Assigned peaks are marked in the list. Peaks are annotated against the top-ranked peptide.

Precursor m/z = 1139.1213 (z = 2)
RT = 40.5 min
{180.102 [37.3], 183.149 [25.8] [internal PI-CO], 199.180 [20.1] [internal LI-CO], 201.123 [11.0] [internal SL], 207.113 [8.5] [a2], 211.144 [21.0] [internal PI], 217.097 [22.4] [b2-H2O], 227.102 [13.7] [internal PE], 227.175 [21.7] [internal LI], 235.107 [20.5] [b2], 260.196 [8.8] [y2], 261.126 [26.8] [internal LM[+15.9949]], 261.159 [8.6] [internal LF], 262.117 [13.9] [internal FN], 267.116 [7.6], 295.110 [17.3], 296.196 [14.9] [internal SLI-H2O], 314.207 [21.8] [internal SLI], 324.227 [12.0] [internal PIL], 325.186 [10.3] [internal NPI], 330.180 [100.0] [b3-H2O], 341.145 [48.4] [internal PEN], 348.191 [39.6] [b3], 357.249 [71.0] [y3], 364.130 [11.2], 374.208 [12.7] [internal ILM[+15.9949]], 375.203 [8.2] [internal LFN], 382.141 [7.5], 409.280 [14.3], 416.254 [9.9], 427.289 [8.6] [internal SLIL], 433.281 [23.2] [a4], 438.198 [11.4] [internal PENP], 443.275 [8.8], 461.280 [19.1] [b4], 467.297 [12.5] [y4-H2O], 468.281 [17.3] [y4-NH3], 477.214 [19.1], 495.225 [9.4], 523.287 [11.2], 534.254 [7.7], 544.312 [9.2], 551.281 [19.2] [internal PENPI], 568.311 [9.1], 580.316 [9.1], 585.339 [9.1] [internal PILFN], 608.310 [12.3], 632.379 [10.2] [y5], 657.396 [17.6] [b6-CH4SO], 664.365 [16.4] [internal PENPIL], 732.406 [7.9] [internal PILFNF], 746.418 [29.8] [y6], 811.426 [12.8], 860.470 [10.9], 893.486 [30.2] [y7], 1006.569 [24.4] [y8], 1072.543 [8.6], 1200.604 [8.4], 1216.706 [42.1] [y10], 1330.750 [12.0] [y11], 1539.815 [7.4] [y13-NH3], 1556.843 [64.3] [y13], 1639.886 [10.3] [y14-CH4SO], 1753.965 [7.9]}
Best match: FSLILM[+15.9949]PENPILFNFQPLK (99%)
PTMs: oxidation on M6 | Monoisotopic mass: 2276.2279 Da | Precursor mass error: +0.1 ppm | Matched intensity: 79% | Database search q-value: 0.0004 | Species: Mus musculus | Precursor neutral mass: 2276.228 Da

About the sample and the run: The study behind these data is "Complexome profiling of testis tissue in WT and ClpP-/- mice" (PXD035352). The biological source of the sample is Mus musculus. Conditions of this sample: run type: fraction series; material: testis mitochondria; genotype: ClpP knockout; extract: digitonin-solubilised mitochondrial complexes, blue native gel slice. The enzyme used for digestion was trypsin. These are HCD spectra acquired on Q Exactive.